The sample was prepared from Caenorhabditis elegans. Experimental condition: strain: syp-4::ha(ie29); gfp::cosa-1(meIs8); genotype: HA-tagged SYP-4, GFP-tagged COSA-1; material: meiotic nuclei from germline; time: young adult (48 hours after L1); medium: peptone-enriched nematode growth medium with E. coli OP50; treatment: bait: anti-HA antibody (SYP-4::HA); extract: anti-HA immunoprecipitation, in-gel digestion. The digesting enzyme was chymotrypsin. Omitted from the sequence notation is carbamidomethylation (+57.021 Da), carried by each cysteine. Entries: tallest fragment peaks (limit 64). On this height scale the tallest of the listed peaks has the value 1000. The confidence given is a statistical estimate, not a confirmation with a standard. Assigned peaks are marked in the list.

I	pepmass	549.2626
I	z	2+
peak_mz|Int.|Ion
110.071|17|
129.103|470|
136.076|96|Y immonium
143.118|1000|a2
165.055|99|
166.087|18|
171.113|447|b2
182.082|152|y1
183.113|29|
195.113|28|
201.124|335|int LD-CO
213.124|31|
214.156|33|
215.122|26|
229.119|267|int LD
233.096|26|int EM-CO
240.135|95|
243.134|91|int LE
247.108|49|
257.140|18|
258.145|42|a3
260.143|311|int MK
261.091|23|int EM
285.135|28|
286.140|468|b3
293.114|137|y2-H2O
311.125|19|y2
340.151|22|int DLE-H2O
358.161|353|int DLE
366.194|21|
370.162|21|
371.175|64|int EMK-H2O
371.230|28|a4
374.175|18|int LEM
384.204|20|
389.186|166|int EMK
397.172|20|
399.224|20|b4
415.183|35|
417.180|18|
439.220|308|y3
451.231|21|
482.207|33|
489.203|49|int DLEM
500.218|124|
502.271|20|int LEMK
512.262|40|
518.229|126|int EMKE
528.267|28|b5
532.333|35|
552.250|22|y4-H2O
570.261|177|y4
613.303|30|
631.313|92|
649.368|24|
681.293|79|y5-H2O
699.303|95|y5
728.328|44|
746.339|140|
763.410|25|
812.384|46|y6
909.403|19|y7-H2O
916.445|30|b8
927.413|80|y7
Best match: GLDLEMKEY
Conf.: 99%
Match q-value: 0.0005
Species: Caenorhabditis elegans
Precursor neutral mass: 1096.511 Da